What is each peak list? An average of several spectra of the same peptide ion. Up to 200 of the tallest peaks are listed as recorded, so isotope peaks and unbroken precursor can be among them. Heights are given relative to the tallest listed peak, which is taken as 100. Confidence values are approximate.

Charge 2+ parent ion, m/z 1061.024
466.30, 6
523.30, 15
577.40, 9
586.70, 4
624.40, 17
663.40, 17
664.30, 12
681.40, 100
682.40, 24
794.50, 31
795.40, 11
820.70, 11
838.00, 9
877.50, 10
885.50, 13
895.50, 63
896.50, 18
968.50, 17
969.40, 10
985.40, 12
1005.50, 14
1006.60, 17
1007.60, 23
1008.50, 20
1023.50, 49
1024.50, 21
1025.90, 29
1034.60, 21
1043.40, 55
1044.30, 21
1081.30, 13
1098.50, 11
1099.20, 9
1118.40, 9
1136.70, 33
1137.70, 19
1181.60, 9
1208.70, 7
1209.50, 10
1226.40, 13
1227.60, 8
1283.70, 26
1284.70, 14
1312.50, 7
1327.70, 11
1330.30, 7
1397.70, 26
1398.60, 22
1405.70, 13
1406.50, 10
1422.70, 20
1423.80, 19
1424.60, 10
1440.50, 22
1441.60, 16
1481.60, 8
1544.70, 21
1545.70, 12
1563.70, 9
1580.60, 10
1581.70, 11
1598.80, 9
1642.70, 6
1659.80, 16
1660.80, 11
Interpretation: YGIQDFNFLQTLGTGSFGR, 99%
Elemental formula: C97H141N25O29; Theoretical neutral mass: 2120.0327 Da; Bond coverage: 12 of 18; Protein match: cAMP-dependent protein kinase catalytic subunit (pka1, P40376); Residues whose order the peaks leave open: Y1-Q4, S16-R19
Fragment ions: 466.30 y4, 523.30 y5, 577.40 b5, 624.40 y6, 663.40 y7-H2O, 681.40 y7, 682.40 y7 13C, 794.50 y8, 795.40 y8 13C, 877.50 y9-H2O, 895.50 y9, 896.50 y9 13C, 968.50 b8-NH3, 969.40 b8-NH3 13C, 985.40 b8, 1005.50 y10-H2O, 1006.60 y10-NH3, 1023.50 y10, 1024.50 y10 13C, 1098.50 b9, 1136.70 y11, 1137.70 y11 13C, 1208.70 b10-H2O, 1209.50 b10-NH3, 1283.70 y12, 1284.70 y12 13C, 1327.70 b11, 1397.70 y13, 1398.60 y13 13C, 1422.70 b12-H2O, 1423.80 b12-H2O 13C, 1544.70 y14, 1545.70 y14 13C, 1598.80 b14, 1642.70 y15-NH3, 1659.80 y15, 1660.80 y15 13C

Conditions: The biological source of the sample is Schizosaccharomyces pombe. Fragmentation mode: CID. The fragment scans are low resolution (about ±0.5 m/z).